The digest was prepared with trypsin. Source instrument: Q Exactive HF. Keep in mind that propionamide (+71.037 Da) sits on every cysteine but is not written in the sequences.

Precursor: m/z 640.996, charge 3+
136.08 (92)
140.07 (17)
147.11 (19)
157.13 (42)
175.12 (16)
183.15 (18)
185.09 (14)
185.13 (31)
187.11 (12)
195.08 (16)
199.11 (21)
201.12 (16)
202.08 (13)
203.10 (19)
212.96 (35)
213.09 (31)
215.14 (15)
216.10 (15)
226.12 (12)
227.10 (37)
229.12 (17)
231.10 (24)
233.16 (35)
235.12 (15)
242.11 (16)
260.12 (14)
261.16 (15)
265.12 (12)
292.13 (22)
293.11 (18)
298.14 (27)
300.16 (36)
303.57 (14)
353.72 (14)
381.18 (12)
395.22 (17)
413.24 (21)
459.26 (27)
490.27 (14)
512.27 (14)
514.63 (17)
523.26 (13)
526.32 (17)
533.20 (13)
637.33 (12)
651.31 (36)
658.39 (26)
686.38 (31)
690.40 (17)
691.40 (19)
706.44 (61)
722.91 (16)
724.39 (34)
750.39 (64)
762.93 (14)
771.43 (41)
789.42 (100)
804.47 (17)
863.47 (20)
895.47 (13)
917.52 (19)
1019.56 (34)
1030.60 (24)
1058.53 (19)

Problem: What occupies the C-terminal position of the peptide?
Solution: Lysine [K].

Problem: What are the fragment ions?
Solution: y1 (147.11); y5 (523.26); y6 (651.31); y7 (750.39); y8 (863.47); b2 (185.13); b3 (300.16); b4 (413.24); b5 (526.32); b10 (1058.53); y2-NH3 (201.12); y5-CH4SO (459.26); y7-CH4SO (686.38); a2 (157.13)

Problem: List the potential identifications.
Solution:
  ALDLLMESNAIVQSM[Oxidation]AAK | very strong

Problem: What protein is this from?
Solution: 2-amino-3-ketobutyrate coenzyme A ligase, mitochondrial (GCAT, Q0P5L8), residues 309 to 326.

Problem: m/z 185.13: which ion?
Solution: The peak at m/z 185.13 is b2: the first 2 residues (AL), charge 1+.

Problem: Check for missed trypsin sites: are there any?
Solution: The peptide contains none.

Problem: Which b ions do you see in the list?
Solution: b2, b3, b4, b5 and b10.